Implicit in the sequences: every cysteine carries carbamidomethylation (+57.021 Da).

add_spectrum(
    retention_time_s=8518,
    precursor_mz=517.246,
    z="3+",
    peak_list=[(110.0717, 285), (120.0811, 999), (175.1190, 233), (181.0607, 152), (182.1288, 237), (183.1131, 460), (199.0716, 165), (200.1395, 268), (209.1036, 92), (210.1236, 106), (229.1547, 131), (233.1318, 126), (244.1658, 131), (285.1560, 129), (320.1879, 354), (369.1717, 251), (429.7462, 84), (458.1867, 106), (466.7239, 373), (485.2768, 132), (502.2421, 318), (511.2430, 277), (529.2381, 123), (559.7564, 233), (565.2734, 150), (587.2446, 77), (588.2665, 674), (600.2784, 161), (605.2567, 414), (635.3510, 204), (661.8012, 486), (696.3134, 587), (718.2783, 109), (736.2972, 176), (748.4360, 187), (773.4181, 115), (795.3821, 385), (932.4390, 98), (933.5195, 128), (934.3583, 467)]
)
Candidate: QVFGN(deam)AHVMNFER (almost certain)
Modified residues: deamidation on N5
Intensity explained: 60%
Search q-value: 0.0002
Marked peaks: 110.0717 H immonium, 120.0811 F immonium, 175.1190 y1, 200.1395 a2, 209.1036 int(AH), 210.1236 b2-H2O, 369.1717 b7-H2O²⁺, 466.7239 y7²⁺, 502.2421 y8²⁺, 511.2430 precursor-H2O³⁺, 529.2381 b5-H2O, 559.7564 y9²⁺, 565.2734 y4, 588.2665 y10²⁺, 600.2784 b6-H2O, 661.8012 y11²⁺, 696.3134 y5, 795.3821 y6, 932.4390 y7

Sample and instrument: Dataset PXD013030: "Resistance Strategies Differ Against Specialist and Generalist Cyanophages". Recorded for this sample: organism: Synechococcus; treatment: cyanophage infection. The digestion used trypsin. Fragmentation: HCD; instrument: Q Exactive.